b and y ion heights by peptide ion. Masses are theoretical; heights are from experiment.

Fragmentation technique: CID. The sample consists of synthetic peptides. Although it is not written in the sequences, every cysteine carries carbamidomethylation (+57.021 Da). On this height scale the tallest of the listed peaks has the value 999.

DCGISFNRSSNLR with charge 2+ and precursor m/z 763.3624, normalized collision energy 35
333.086 10 b3+
576.310 20 y5+
625.834 20 y11++
705.849 999 y12++
732.411 10 y6+
1351.606 20 b12+

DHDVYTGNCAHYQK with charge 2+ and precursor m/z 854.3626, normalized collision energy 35
253.093 85 b2+
368.120 280 b3+
438.235 158 y3+
467.188 305 b4+
531.701 37 b9++
575.294 146 y4+
621.272 24 y10++
630.252 280 b5+
635.749 12 b11++
646.331 134 y5+
670.806 12 y11++
717.281 37 b12++
728.320 207 y12++
731.299 195 b6+
781.310 280 b13++
788.321 122 b7+
796.849 865 y13++
806.361 183 y6+
902.364 37 b8+
920.404 97 y7+
977.426 463 y8+
1062.395 73 b9+
1078.474 695 y9+
1133.432 171 b10+
1241.537 999 y10+
1270.491 292 b11+
1340.605 317 y11+
1433.554 183 b12+
1455.632 256 y12+

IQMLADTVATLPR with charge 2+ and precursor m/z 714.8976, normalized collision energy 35
242.150 298 b2+
272.172 553 y2+
328.708 42 y6++
373.190 213 b3+
385.256 489 y3+
486.274 744 b4+
528.806 42 y10++
557.312 999 b5+
594.326 106 y11++
656.409 255 y6+
658.356 213 y12++
672.339 191 b6+
757.457 128 y7+
773.386 106 b7+
872.484 957 y8+
943.521 872 y9+
1044.539 276 b10+
1056.605 319 y10+
1157.623 298 b11+
1187.645 829 y11+

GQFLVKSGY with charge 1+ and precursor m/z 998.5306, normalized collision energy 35
333.156 140 b3+
446.240 230 b4+
454.230 539 y4+
545.308 699 b5+
553.298 220 y5+
666.382 100 y6+
673.403 60 b6+
760.435 999 b7+
813.451 160 y7+
817.457 410 b8+

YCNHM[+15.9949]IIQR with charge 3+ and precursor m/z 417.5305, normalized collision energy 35
175.119 769 y1+
208.634 11 y3++
288.105 69 b4++
303.178 172 y2+
324.101 184 b2+
338.694 149 y5++
361.623 161 b5++
407.224 126 y6++
438.144 23 b3+
464.245 999 y7++
474.707 69 b7++
529.346 138 y4+
538.736 23 b8++
544.260 712 y8++
575.203 92 b4+
676.381 57 y5+
722.238 11 b5+
835.323 23 b6+